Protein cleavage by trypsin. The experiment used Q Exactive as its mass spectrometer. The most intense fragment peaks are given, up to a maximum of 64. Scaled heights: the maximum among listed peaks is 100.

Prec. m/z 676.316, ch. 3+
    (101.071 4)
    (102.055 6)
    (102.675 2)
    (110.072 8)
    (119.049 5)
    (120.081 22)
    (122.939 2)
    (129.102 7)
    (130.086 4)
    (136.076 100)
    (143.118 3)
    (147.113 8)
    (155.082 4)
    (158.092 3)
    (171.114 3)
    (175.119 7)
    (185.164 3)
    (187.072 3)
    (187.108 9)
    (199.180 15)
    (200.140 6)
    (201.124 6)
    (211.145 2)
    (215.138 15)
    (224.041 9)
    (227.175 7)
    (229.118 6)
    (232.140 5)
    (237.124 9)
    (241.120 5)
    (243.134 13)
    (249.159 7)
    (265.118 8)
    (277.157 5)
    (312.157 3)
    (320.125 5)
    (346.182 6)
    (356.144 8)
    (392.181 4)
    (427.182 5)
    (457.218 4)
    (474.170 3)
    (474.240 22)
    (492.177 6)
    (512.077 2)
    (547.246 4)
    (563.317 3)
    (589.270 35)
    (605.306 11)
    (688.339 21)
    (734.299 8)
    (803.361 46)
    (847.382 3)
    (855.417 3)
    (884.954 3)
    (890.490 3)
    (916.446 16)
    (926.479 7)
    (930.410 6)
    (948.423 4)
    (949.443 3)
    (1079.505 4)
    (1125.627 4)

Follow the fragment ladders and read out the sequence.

The uncharged mass of the precursor at m/z 676.316 (3+) is 2025.926 Da.

y ladder as read from the C-terminus, with water plus a proton (19.018) as the base:
y1 175.119: +156.101 = R
y2 232.140: +57.021 = G
y3 346.182: +114.042 = N
y4 474.240: +128.058 = Q
y5 589.270: +115.030 = D
y6 688.339: +99.069 = V
y7 803.361: +115.022 = D
y8 916.446: +113.085 = L/I
y9 1079.505: +163.059 = Y
From: last y ion; to: whole peptide (MH+); difference: 947.43 = a gap, left open

Reading from the N-terminal end, the b series starts at a proton (1.007):
b2 243.134: +242.127 = maybe E + L/I, or K + N; order not shown
b 734.299: +491.165 = a gap, left open
b 847.382: +113.083 = L/I
b 948.423: +101.041 = T

The steps fix <242.127><491.165>LTYLDVDQNGR, where a mass stands for residues that they leave open. Mass does not tell L from I, so L stands for either.

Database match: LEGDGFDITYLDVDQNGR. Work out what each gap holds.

The gap of 242.127 is LE, calculated 242.127.
The gap of 491.165 is GDGFD, calculated 491.165.
Peptide mass: 2025.928 Da (calculated).

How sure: 0.99
Peaks accounted for: 136.076 = immonium Y | 803.361 = y7 | 589.270 = y5 | 120.081 = immonium F | 474.240 = y4 | 688.339 = y6 | 916.446 = y8 | 215.138 = a2 | 243.134 = b2 | 237.124 = int. TY-CO | 734.299 = b7 | 265.118 = int. TY | 175.119 = y1 | 249.159 = int. YL-CO | 102.055 = immonium E | 229.118 = int. DI | 201.124 = int. DI-CO | 346.182 = y3 | 930.410 = b9-H2O | 320.125 = int. DGF | 277.157 = int. YL | 232.140 = y2 | 392.181 = int. YLD | 1079.505 = y9 | 948.423 = b9 | 101.071 = immonium Q | 457.218 = y4-NH3 | 158.092 = y1-NH3 | 847.382 = b8 | 187.072 = int. EG